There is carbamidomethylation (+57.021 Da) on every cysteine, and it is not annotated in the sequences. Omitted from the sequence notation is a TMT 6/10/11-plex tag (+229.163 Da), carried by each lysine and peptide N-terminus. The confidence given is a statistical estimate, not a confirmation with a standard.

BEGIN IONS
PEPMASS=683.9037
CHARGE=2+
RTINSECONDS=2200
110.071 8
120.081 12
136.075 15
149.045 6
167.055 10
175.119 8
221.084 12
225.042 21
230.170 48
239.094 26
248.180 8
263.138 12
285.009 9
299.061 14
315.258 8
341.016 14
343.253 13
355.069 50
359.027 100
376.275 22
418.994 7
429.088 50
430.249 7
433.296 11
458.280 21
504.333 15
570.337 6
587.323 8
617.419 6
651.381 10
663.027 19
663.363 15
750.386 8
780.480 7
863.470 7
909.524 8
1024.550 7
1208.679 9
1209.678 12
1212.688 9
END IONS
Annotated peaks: y1 +K at 376.275, y2 +G at 433.296, y3 +A at 504.333, y4 +I at 617.419, y5 +Y at 780.480, y6 +E at 909.524, y7 +D at 1024.550, b1 +I at 343.253, b2 +D at 458.280, b3 +E at 587.323, b4 +Y at 750.386, b5 +I at 863.470, a1 at 315.258, immonium Y at 136.075, cleaved tag at 230.170
Putative peptide: IDEYIAGK (very high)
Mods: only the fixed ones | Elemental formula: C57[13C]8H105N11[15N]2O18 | Monoisotopic mass: 1365.7910 Da | Mass error: +1.4 ppm | Matched intensity: 31% | Bond coverage: 7 of 7 | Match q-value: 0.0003 | Precursor neutral mass: 1365.793 Da | Order not shown by the fragments: none

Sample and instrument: The sample comes from Oceanidesulfovibrio marinus. Sample details: run type: fraction series; strain: CS1; material: cells. Protease: trypsin. Measured on Q Exactive Plus (HCD).